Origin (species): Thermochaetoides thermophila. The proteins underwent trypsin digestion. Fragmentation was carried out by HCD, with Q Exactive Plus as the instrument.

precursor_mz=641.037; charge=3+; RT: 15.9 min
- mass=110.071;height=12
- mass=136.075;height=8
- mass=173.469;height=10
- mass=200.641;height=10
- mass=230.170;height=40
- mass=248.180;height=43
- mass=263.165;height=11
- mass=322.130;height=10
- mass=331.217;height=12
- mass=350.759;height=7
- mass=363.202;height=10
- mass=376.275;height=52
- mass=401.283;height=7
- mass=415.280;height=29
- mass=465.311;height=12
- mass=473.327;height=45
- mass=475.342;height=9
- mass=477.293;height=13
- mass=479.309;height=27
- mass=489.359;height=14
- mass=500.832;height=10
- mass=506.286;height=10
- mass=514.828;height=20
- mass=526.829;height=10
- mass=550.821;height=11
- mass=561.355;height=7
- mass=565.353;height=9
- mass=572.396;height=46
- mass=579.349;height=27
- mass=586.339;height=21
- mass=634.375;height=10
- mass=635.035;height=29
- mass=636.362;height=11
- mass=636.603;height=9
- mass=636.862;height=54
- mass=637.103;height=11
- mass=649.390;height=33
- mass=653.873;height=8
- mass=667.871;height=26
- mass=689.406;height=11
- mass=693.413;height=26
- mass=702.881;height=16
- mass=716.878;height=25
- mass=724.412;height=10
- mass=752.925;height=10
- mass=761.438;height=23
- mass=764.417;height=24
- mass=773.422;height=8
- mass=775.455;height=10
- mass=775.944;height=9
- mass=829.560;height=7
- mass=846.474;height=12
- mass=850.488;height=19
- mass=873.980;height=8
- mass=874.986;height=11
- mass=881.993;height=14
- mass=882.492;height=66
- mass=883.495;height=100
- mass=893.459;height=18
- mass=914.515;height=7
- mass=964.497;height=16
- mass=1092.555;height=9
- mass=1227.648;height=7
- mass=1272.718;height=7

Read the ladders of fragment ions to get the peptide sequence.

Taking the precursor at m/z 641.037 with its charge of 3+, we get a neutral mass of 1920.089 Da.

The y series goes from the C-terminus, and its starting value is water plus a proton (19.018):
y1 376.275: +357.257 = K(+229.16)
y2 489.359: +113.084 = L/I
y3 649.390: +160.031 = C(+57.02)
y4 764.417: +115.027 = D
y5 893.459: +129.042 = E
y6 964.497: +71.038 = A
y7 1092.555: +128.058 = Q
Spacing between the final y ion and MH+: 828.54 = a gap of unknown composition

b series | from N-terminus | start H+ (1.007):
b ion 829.560: +828.553 = a gap of unknown composition
b ion 1272.718: +443.158 = a gap of unknown composition
Step from the final b ion to the whole peptide (MH+ - H2O): 630.37 = a gap of unknown composition

Together the steps give [828.553 Da]QAEDC(+57.02)LK(+229.16), with each open stretch written as its mass. Mass does not tell L from I, so L stands for either.

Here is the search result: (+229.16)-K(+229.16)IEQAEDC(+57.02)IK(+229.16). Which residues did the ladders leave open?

(+229.16)-K(+229.16)IE accounts for the 828.553 gap (calc. 828.547).
The whole peptide comes to 1920.096 Da, against 1920.089 measured.

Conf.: secure
Peaks accounted for: 376.275 [y1], 489.359 [y2], 649.390 [y3], 764.417 [y4], 893.459 [y5], 964.497 [y6], 1092.555 [y7], 350.759 [b2(2+)], 829.560 [b3], 415.280 [b3(2+)], 479.309 [b4(2+)], 514.828 [b5(2+)], 579.349 [b6(2+)], 1272.718 [b7], 636.862 [b7(2+)], 716.878 [b8(2+)], 773.422 [b9(2+)], 635.035 [precursor-H2O(3+)], 230.170 [cleaved tag]